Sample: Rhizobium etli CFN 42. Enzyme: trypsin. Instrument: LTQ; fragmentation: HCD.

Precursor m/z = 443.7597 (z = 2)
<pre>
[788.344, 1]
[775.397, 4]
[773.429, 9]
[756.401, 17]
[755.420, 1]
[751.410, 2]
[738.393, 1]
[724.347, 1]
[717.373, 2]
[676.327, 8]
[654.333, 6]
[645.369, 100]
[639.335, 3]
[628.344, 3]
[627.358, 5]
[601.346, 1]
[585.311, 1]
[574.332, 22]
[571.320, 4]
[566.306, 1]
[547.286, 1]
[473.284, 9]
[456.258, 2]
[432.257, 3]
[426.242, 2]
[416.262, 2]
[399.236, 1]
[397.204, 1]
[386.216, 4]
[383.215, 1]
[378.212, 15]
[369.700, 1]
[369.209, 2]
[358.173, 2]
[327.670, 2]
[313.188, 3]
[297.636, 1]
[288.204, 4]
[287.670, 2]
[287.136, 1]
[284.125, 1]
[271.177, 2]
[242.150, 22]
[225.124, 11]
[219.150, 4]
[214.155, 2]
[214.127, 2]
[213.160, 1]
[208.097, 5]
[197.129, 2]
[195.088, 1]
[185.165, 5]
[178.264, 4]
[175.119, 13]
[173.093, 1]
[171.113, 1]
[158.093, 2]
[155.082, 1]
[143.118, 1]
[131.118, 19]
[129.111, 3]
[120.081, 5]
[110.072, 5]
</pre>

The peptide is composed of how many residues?
The peptide is 8 residues long.

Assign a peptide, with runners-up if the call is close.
{"LQATGQLR": "99%"}

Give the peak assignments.
155.082 = int(AT-H2O); 158.093 = y1-NH3; 173.093 = int(AT); 175.119 = y1; 214.155 = a2; 225.124 = b2-NH3; 242.150 = b2; 271.177 = y2-NH3; 287.136 = int(TGQ); 287.670 = y5++; 288.204 = y2; 313.188 = b3; 358.173 = int(QATG); 378.212 = y7-H2O++; 399.236 = y3-NH3; 416.262 = y3; 456.258 = y4-NH3; 473.284 = y4; 574.332 = y5; 627.358 = y6-H2O; 628.344 = y6-NH3; 645.369 = y6; 755.420 = y7-H2O; 756.401 = y7-NH3; 773.429 = y7

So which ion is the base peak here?
m/z 645.369 represents y6, namely the last 6 residues (ATGQLR), charge 1+.

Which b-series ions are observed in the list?
b2 and b3.

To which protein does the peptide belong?
Probable L-iditol 2-dehydrogenase protein (RHE_CH02965, Q2K604), residues 6 to 13.